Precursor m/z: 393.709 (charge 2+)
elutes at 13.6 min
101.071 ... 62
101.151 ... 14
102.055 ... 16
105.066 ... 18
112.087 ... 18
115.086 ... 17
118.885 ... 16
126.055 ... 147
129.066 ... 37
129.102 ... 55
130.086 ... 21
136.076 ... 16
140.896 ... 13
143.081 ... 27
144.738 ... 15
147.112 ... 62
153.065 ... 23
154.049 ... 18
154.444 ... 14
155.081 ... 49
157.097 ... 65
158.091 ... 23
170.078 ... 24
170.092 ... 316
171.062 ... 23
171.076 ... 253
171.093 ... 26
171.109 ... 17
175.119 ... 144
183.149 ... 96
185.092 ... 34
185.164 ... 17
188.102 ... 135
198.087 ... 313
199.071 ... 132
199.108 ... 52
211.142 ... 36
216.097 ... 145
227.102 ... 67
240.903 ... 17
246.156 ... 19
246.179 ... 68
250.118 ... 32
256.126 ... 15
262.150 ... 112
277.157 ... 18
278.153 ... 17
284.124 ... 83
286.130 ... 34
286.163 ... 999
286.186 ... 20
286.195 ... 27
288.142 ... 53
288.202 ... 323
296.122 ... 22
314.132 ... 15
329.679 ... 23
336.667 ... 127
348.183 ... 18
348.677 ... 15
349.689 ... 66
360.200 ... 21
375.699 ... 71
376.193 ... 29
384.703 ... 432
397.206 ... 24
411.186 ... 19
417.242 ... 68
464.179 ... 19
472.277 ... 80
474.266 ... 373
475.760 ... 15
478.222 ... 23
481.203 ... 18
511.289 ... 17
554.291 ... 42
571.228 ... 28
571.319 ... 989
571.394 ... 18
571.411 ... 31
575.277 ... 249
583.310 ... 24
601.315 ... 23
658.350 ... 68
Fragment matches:
101.07 a1
102.06 imm(E)
112.09 imm(R-NH3)
155.08 int PG
157.10 int SP-CO
158.09 y1-NH3
175.12 y1
185.09 int SP
188.10 a2
198.09 b2-H2O
199.07 b2-NH3
216.10 b2
277.16 y5-H2O++
284.12 int PGE
286.16 y5++
288.20 y2
296.12 b3-NH3
329.68 y6++
384.70 precursor-H2O++
397.21 int PGEL
417.24 y3
474.27 y4
481.20 b5-H2O
554.29 y5-NH3
571.32 y5
658.35 y6
Call: QSPGELR
Match probability: 0.99
Modified residues: none; Chemical formula: C32H55N11O12; Calculated mass: 785.4032 Da; Intensity explained: 63%; Backbone bonds with an ion: 6 of 6; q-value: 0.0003; Source protein: UBC core domain-containing protein (AXG93_2865s1030, A0A176W868); Residues: 27-33; Order not fixed by the main ion series: none

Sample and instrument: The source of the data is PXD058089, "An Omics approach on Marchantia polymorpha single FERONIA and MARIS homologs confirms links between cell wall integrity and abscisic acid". The material is from Marchantia polymorpha. Protease for the digest: trypsin. Setup: Q Exactive Plus, HCD.